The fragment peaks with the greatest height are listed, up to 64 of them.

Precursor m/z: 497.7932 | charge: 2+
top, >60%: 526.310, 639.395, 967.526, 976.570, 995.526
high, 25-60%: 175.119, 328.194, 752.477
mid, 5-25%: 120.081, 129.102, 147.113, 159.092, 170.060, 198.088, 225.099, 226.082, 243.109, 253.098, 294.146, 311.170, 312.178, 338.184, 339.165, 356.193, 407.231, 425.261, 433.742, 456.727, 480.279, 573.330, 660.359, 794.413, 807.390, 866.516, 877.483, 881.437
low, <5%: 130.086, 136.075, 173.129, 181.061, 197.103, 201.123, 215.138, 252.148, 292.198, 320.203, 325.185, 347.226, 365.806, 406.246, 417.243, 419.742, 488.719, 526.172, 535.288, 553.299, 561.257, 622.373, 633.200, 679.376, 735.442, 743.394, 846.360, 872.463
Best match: QNLLTIHR
Certainty: favoured
Alternatives: QNLITIHR - outside chance
The I/L forms fit the peaks equally well.
Fragment matches under the best match: 526.31 y4, 639.40 y5, 752.48 y6, 328.19 a3, 175.12 y1, 312.18 y2, 425.26 y3, 339.17 b3-NH3, 225.10 b2-H2O, 243.11 b2, 866.52 y7, 226.08 b2-NH3, 338.18 b3-H2O, 356.19 b3, 320.20 y5 2+, 215.14 LT internal, 553.30 b5-NH3, 622.37 y5-NH3

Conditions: Species listed for the study: Spodoptera frugiperda and Trichoplusia ni. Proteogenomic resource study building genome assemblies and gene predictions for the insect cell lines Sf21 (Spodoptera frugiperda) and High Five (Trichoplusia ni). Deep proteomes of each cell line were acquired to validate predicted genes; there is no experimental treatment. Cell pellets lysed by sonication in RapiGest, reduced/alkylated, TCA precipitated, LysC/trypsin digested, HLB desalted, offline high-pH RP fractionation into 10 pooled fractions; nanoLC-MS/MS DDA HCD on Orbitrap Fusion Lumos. Recorded for this sample: strain: High Five; material: cells; extract: tryptic peptides, high pH reversed-phase prefractionated; method: MaxQuant Andromeda peak list, HCD FTMS. Proteins were cut into peptides with trypsin. Fragment m/z values are singly charged equivalents where a charge could be assigned, and as recorded otherwise.